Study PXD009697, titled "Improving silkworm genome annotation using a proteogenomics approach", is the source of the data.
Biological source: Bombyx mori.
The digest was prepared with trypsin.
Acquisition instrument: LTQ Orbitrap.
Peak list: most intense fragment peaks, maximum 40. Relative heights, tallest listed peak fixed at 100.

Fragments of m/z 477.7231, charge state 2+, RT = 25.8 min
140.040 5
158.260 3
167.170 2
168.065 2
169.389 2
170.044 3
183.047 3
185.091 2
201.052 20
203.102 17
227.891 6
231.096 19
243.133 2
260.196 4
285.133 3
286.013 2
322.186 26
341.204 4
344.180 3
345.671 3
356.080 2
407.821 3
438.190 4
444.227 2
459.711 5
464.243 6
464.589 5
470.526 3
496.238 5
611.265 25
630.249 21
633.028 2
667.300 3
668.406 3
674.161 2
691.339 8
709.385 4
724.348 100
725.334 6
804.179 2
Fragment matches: y4 (496.24) | y5 (611.27) | y6 (724.35) | b2 (231.10) | b3 (344.18) | a2 (203.10) | int(EI) (243.13)
Potential peptides:
#1 TEIDSFDK | probable, 90%
Calculated monoisotopic mass: 953.4342 Da
Precursor error: -2.7 ppm
Explained intensity: 50%
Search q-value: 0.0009
Measured neutral mass: 953.432 Da
Residues the ladder does not order: T1-E2, S5-K8